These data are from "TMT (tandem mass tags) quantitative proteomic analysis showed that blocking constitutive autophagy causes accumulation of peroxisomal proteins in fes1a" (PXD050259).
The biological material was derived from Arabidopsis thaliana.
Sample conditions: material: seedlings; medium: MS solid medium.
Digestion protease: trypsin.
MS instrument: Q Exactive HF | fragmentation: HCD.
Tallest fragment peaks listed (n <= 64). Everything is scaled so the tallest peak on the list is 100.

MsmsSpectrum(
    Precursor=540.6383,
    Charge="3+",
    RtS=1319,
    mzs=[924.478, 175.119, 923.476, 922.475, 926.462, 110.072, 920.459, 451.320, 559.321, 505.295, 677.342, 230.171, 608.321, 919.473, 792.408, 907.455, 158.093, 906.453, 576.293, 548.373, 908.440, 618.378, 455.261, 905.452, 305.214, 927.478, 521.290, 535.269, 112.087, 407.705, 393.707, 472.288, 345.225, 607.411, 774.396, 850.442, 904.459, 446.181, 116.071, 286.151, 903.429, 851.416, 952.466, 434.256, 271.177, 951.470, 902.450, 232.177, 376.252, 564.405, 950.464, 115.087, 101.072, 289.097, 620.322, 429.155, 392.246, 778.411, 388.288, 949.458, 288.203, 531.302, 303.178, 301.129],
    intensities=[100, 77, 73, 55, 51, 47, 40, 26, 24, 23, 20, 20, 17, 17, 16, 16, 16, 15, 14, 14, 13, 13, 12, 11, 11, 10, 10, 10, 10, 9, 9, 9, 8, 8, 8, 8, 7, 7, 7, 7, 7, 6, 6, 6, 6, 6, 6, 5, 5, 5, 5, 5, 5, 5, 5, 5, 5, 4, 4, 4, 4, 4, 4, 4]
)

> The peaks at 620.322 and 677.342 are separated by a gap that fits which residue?
Measured gap 57.020 versus residue mass 57.021: a match to glycine (G).

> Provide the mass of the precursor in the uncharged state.
1618.893 Da, i.e. (m/z − 1.00728) × 3.

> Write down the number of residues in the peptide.
Its length is 10 residues.

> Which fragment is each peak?
110.072 → imm. H
451.320 → y1
505.295 → b2
677.342 → b4
576.293 → b9-H2O++
305.214 → tag ion
407.705 → b5++
472.288 → y6++
607.411 → y3
434.256 → b1
101.072 → imm. Q
620.322 → b3

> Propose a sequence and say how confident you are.
[TMTpro]-EAN[Deamidated]GHAQGVK[TMTpro]
Certainty: 99%
Alternative assignments: none